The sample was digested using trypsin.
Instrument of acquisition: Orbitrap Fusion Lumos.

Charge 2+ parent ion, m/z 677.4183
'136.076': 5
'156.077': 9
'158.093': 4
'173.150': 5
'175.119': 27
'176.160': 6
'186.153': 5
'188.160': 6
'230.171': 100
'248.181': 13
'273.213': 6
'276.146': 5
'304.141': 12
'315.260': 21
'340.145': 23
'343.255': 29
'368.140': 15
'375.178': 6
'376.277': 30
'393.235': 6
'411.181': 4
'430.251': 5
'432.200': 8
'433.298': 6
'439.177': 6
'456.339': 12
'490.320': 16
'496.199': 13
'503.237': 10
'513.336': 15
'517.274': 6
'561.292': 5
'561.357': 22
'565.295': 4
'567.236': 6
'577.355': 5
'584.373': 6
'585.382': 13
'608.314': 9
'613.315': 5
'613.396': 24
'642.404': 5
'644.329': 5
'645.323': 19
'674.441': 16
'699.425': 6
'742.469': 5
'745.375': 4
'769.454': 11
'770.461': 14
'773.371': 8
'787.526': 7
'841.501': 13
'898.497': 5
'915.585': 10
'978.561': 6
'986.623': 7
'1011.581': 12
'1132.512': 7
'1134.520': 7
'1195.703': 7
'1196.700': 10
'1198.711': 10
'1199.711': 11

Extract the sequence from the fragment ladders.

Precursor neutral mass is 1352.822 Da (m/z 677.4183, charge state 2+).

With water plus a proton (19.018) as the starting point, the y ladder from the C-terminus reads:
y1 376.277: +357.259 = K(+229.16)
y2 513.336: +137.059 = H
y3 584.373: +71.037 = A
y 769.454: +185.081 = a gap (could be A + N, or G + Q, in either order)
y 898.497: +129.043 = E
y 1011.581: +113.084 = L/I
Interval from the last y ion to the full peptide (MH+): 342.25 = L/I with the terminal +229.16

For the b series, read from the N-terminus and start from a proton (1.007):
b1 343.255: +342.248 = L/I with the terminal +229.16
b2 456.339: +113.084 = L/I
b3 585.382: +129.043 = E
b4 642.404: +57.022 = G
b5 699.425: +57.021 = G
b6 770.461: +71.036 = A
b7 841.501: +71.040 = A
b8 978.561: +137.060 = H
Spacing between the final b ion and MH+ minus water: 357.26 = K(+229.16)

It matches [TMT6plex]-IIEGGAAHK[TMT6plex], which is 1352.818 Da by calculation. The ladders do not distinguish L from I.

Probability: 0.99
Fragment matches: whole tag = 230.171 | y(1) = 376.277 | b(1) = 343.255 | a(1) = 315.260 | y(2) = 513.336 | b(6) = 770.461 | b(3) = 585.382 | b(7) = 841.501 | y(8) = 1011.581 | b(2) = 456.339 | y(6) = 769.454 | b(5) = 699.425 | y(3) = 584.373 | b(8) = 978.561 | a(6) = 742.469 | y(7) = 898.497 | b(4) = 642.404